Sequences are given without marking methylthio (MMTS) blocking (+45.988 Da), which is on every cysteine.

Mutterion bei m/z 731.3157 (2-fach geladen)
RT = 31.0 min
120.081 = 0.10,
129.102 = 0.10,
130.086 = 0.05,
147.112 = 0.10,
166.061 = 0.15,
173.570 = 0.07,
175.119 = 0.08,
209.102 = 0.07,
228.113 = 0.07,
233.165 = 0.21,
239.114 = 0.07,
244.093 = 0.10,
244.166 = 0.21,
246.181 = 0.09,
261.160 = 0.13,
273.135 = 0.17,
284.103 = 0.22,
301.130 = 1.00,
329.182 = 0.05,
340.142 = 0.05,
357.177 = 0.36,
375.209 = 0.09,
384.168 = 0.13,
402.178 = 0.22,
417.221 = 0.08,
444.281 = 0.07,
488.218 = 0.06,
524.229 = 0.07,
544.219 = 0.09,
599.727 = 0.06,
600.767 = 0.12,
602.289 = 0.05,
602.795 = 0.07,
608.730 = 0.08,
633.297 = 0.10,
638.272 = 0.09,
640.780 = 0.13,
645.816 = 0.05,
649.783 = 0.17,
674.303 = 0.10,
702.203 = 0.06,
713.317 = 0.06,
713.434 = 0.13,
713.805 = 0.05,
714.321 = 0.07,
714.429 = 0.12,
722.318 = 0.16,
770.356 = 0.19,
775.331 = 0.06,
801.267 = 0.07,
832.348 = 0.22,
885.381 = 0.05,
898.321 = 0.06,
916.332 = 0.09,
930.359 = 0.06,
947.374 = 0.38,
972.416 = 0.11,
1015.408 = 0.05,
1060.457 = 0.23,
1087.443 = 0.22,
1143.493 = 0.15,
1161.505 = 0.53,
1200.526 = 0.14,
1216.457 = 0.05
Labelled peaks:
m/z 147.112: y1
m/z 246.181: y2
m/z 524.229: y4
m/z 638.272: y5
m/z 775.331: y6
m/z 832.348: y7
m/z 947.374: y8
m/z 1060.457: y9
m/z 1161.505: y10
m/z 649.783: y11^2
m/z 301.130: b2
m/z 402.178: b3
m/z 1216.457: b10
m/z 608.730: b10^2
m/z 129.102: y1-H2O
m/z 130.086: y1-NH3
m/z 930.359: y8-NH3
m/z 1143.493: y10-H2O
m/z 640.780: y11-H2O^2
m/z 384.168: b3-H2O
m/z 599.727: b10-H2O^2
m/z 273.135: a2
m/z 722.318: parent-H2O^2
m/z 239.114: int HT
Interpretation: YHTIN(deam)GHNCEVK
P(correct): 0.99
Mods: deamidation on N5; Calculated monoisotopic mass: 1460.6177 Da; Precursor mass error: -0.6 ppm; Backbone bonds with an ion: 10 of 11; Residues the ladder does not order: C9-E10

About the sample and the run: The sample under study is from Mus musculus. Conditions of this sample: material: lacrimal gland; strain: NOR/LtJ (NOD-derived); health: Sjögren's disease model (dry eye); time: 38 weeks of age; extract: urea lysate, S-Trap tryptic digest. Digest: trypsin. Recorded with HCD fragmentation (instrument: Orbitrap Fusion ETD).